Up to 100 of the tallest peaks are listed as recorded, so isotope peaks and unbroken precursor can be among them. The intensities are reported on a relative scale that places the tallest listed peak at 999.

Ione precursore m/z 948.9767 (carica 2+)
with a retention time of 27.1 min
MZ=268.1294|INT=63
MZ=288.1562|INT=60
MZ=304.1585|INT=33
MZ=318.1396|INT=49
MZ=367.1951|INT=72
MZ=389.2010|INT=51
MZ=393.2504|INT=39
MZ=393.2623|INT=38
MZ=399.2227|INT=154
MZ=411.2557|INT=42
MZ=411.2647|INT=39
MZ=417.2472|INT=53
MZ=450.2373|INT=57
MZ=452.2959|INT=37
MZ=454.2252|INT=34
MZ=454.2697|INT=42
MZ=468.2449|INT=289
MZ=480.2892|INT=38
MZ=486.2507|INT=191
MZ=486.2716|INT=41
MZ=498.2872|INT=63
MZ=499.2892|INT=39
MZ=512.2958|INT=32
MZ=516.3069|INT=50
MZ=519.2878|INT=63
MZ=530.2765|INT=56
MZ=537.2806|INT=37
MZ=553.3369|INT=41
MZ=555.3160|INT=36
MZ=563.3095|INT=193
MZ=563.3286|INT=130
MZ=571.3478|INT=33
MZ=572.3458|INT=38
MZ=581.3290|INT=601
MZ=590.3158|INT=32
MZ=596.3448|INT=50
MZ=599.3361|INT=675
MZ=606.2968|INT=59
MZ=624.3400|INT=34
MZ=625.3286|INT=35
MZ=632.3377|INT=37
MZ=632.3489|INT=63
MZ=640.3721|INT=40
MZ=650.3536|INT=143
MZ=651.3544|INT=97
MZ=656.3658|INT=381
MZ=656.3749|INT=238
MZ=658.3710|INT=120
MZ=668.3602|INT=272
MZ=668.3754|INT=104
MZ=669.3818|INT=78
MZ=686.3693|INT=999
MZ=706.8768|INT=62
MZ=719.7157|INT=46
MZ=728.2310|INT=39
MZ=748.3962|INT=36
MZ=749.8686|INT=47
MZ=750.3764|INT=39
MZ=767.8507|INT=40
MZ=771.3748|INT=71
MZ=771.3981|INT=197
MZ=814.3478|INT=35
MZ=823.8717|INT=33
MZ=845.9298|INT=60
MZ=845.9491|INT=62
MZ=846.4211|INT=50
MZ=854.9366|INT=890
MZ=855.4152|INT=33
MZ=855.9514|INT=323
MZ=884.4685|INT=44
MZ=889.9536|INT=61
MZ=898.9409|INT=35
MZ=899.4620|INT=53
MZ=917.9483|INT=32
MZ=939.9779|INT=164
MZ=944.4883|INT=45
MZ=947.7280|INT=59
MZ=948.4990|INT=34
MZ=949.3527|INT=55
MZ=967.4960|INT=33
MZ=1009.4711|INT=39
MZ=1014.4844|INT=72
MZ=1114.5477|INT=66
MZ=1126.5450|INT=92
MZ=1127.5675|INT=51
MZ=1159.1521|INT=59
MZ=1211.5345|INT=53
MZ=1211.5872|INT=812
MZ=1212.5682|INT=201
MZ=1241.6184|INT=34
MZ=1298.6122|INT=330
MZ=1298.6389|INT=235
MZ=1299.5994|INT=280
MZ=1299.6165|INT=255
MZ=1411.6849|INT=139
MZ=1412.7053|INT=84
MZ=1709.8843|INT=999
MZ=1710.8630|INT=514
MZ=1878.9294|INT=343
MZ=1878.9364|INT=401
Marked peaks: 304.1585 is y2 +ER; 417.2472 is y3 +I; 656.3749 is y6 +PAA; 771.3981 is y7 +D; 884.4685 is y8 +L; 1114.5477 is y10 +DD; 1211.5872 is y11 +P; 606.2968 is y11++; 1298.6122 is y12 +S; 1411.6849 is y13 +L; 749.8686 is y14++ +S; 854.9366 is y16++ +PL; 399.2227 is b4; 486.2507 is b5 +S; 599.3361 is b6 +L; 686.3693 is b7 +S; 1126.5450 is b11; 845.9298 is y16-H2O++; 846.4211 is y16-NH3++; 889.9536 is y17-NH3++; 268.1294 is b3-H2O; 468.2449 is b5-H2O; 581.3290 is b6-H2O; 668.3602 is b7-H2O; 658.3710 is a7; 939.9779 is precursor-H2O++; 288.1562 is int SLS; 411.2557 is int PLSL; 498.2872 is int PLSLS; 499.2892 is int PLSLS 13C; 750.3764 is y14++ 13C; 1299.6165 is y12 13C
Candidates: {"TSPLSLSPDDLDPAAIER": "very high, 99%"}
Molecular formula: C81H133N21O31; Monoisotopic mass: 1895.9476 Da; Bond coverage: 11 of 17; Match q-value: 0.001; Protein: Elongation factor Ts (tsf, Q9A704); Residues: 199-216; Neutral mass: 1895.939 Da; Cleavage: one end was not made by the enzyme; Order not shown by the fragments: T1-S2, P3-L4, P13-A15, E17-R18

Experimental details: This sample is of Caulobacter vibrioides origin. Sample details: material: whole cells (total protein fraction). Peptides were produced with trypsin as the protease. Measured on timsTOF Pro.